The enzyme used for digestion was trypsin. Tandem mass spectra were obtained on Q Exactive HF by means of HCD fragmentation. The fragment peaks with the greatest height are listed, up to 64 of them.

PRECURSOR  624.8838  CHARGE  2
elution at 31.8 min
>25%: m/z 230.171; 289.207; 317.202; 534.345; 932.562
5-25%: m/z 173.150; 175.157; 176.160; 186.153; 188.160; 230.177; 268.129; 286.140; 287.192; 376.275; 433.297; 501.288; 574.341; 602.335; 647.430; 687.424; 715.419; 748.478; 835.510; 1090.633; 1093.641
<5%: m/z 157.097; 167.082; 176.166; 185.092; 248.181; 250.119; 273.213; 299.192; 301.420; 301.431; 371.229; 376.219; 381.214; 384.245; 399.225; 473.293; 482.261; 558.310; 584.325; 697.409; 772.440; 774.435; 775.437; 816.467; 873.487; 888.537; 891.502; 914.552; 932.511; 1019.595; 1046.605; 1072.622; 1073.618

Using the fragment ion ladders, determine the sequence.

Since the precursor at m/z 624.8838 has charge 2+, its neutral mass is 1247.753 Da.

y series, C-terminal residue first, counted from water plus a proton (19.018):
y1 376.275: +357.257 = K(+229.16)
y2 433.297: +57.022 = G
y3 534.345: +101.048 = T
y4 647.430: +113.085 = L/I
y5 748.478: +101.048 = T
y6 835.510: +87.032 = S
y7 932.562: +97.052 = P
Last y -> MH+ (whole peptide): 316.20 = S with the terminal +229.16

b ions in order from the N-terminus, measured from a proton (1.007):
b1 317.202: +316.195 = S with the terminal +229.16
b3 501.288: +184.086 = a gap, perhaps P + S
b4 602.335: +101.047 = T
b5 715.419: +113.084 = L/I
b6 816.467: +101.048 = T
b7 873.487: +57.020 = G
What is left from the last b ion to MH+ less water: 357.26 = K(+229.16)

Spectrum assigned to [+229.1629]-SPSTLTGK[+229.1629] (calc. 1247.749 Da). Note that the steps do not separate L from I.

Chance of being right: 99%
Explained peaks: 230.171 is intact tag; 317.202 is b_1; 289.207 is a_1; 932.562 is y_7; 534.345 is y_3; 433.297 is y_2; 602.335 is b_4; 647.430 is y_4; 376.275 is y_1; 268.129 is int. PST-18; 715.419 is b_5; 835.510 is y_6; 748.478 is y_5; 501.288 is b_3; 574.341 is a_4; 687.424 is a_5; 286.140 is int. PST; 816.467 is b_6; 185.092 is int. PS; 157.097 is int. PS-28; 473.293 is a_3; 914.552 is y_7-18; 584.325 is b_4-18; 167.082 is int. PS-18; 873.487 is b_7; 697.409 is b_5-18; 399.225 is int. PSTL